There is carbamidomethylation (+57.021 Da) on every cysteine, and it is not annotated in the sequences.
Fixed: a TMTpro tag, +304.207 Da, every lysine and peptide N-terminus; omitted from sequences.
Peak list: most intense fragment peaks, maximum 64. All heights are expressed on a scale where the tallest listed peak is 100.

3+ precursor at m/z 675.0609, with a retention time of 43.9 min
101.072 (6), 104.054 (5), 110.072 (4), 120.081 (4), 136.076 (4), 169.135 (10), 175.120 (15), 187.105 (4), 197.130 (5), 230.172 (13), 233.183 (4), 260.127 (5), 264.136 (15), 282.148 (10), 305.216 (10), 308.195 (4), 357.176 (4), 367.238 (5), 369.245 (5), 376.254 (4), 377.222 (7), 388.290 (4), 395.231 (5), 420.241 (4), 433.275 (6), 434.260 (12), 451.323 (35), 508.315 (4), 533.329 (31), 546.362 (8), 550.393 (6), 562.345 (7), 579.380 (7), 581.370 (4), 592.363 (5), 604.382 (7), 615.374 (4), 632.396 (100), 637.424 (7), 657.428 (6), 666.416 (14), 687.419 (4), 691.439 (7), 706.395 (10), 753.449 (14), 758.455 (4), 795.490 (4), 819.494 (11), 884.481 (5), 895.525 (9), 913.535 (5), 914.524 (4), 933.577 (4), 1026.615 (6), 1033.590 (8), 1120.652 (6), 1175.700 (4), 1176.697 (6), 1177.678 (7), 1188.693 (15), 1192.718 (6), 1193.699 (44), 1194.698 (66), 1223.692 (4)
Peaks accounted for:
  101.07 immonium Q
  104.05 immonium M
  264.14 int(PPS-H2O)
  282.15 int(PPS)
  305.22 whole tag
  377.22 y4++
  395.23 int(PPSI)
  434.26 b1
  451.32 y1
  508.32 int(PPSII)
  533.33 b2
  562.35 y2-NH3
  579.38 y2
  632.40 b3
  666.42 y3
  753.45 y4
  884.48 y5
  895.53 b6-H2O
  913.54 b6
  1026.62 b7
Putative peptide: EVVPPSIIMSSQK
Posterior probability: 0.90
Lower-ranked matches: none in contention
Modified residues: only the fixed ones; Precursor error: -3.5 ppm; Protein: NADH dehydrogenase [ubiquinone] 1 alpha subcomplex subunit 7 (Ndufa7, Q9Z1P6); Residues: 62-74; Taxon: Mus musculus; Neutral mass: 2022.161 Da; Order not fixed by the main ion series: P4-S6

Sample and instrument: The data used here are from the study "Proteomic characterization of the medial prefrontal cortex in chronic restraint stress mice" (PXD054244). Taxon: Mus musculus. Recorded for this sample: material: medial prefrontal cortex. Digestion of the proteins employed trypsin. Analysis was carried out on Orbitrap Fusion Lumos.